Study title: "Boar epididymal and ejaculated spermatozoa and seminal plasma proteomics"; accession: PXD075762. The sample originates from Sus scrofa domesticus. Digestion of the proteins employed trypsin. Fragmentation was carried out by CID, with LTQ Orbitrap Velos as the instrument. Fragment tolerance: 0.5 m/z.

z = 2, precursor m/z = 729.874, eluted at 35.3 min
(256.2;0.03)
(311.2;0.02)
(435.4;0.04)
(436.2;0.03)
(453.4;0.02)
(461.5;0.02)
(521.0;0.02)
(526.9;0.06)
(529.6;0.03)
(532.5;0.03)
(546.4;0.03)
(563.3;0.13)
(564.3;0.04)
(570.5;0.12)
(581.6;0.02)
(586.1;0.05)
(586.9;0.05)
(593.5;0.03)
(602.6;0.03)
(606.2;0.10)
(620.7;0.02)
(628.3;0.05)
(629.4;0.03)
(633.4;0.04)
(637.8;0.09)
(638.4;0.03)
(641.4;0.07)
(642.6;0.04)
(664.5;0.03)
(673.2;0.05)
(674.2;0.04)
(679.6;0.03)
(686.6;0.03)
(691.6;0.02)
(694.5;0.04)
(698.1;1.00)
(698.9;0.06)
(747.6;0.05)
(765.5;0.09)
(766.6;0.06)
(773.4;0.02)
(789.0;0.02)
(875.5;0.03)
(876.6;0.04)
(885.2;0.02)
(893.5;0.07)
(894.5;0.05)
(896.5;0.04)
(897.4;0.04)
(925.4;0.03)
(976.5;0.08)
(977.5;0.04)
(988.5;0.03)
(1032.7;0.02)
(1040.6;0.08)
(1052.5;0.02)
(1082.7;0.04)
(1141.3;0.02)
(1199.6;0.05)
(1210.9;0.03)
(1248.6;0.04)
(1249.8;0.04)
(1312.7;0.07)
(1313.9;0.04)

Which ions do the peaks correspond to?
563.3 y4; 765.5 y6; 893.5 y7; 1040.6 y8; 637.8 y10^2; 256.2 b3; 694.5 b6; 896.5 b8; 1052.5 b9; 1199.6 b10; 1312.7 b11; 546.4 y4-NH3; 875.5 y7-H2O; 876.6 y7-NH3; 564.3 y4 M+1; 766.6 y6 M+1; 894.5 y7 M+1; 1313.9 b11 M+1

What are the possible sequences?
1) IAAYM[+15.9949]QSDRFLK: very strong, 99%